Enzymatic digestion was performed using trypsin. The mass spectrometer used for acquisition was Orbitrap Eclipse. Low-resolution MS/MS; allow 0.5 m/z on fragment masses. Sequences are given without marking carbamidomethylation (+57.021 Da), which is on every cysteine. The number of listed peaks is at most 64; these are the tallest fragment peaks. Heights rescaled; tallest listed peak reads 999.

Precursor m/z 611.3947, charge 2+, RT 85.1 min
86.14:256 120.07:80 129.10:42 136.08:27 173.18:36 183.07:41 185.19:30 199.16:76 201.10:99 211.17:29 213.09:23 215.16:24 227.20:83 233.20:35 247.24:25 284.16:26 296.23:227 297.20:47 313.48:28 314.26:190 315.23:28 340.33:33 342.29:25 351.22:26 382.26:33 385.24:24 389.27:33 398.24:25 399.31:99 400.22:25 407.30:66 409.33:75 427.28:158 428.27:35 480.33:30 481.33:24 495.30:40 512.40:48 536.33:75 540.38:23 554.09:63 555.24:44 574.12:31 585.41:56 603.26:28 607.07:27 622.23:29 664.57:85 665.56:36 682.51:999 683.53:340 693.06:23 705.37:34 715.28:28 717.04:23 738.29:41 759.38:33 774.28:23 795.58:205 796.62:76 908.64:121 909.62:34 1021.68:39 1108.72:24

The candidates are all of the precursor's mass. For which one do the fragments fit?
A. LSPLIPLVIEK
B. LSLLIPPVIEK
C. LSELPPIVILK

B fits best. For the b and y ions, the match counts are 5 for A, 13 for B and 7 for C.

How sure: 99%
Matched peaks:
129.10	y1-H2O
173.18	a2
183.07	b2-H2O
201.10	b2
296.23	b3-H2O
314.26	b3
389.27	y3
399.31	a4
409.33	b4-H2O
427.28	b4
428.27	b4 isotope
512.40	a5
540.38	b5
585.41	y5
682.51	y6
683.53	y6 isotope
795.58	y7
796.62	y7 isotope
908.64	y8
909.62	y8 isotope
1021.68	y9
1108.72	y10